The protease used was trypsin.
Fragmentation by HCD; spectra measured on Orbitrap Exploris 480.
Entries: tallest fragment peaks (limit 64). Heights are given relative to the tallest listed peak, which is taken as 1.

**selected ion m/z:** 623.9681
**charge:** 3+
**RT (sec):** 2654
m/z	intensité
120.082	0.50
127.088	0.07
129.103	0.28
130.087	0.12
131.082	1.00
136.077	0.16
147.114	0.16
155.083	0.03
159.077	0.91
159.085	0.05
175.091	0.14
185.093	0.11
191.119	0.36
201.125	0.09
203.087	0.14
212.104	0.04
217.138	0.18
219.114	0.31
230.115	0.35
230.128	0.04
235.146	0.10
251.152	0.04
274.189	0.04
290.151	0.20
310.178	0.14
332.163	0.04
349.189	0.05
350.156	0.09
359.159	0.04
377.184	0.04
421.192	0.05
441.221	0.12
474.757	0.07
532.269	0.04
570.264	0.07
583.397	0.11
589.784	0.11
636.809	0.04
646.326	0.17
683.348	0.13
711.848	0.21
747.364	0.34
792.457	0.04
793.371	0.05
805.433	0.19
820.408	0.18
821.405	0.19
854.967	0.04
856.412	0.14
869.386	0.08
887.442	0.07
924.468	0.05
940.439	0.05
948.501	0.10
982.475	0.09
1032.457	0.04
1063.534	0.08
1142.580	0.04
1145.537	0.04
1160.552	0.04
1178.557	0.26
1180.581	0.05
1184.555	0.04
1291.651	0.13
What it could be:
- SAAFAMIDDKHLEMYK [99%]
PTMs: none
Calculated mass: 1868.8801 Da
Share of listed intensity explained: 81%
Bond coverage: 14 of 15
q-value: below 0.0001
Order taken from the database: S1-A2
What each peak is: 120.082 imm. F, 129.103 y1-18, 130.087 y1-17, 131.082 a2, 136.077 imm. Y, 147.114 y1, 159.077 b2, 175.091 int(AM-28), 191.119 int(AF-28), 203.087 int(AM), 212.104 b3-18, 219.114 int(AF), 230.115 b3, 251.152 int(HL), 290.151 int(AAF), 310.178 y2, 349.189 a4, 350.156 int(FAM), 359.159 int(DDK), 377.184 b4, 421.192 int(AFAM), 441.221 y3, 474.757 y7^2, 532.269 y8^2, 570.264 y4, 589.784 y9^2, 646.326 y10^2, 683.348 y5, 711.848 y11^2, 747.364 y12^2, 820.408 y6, 821.405 y6+i, 856.412 y14^2, 948.501 y7, 1063.534 y8, 1160.552 y9-18, 1178.557 y9, 1291.651 y10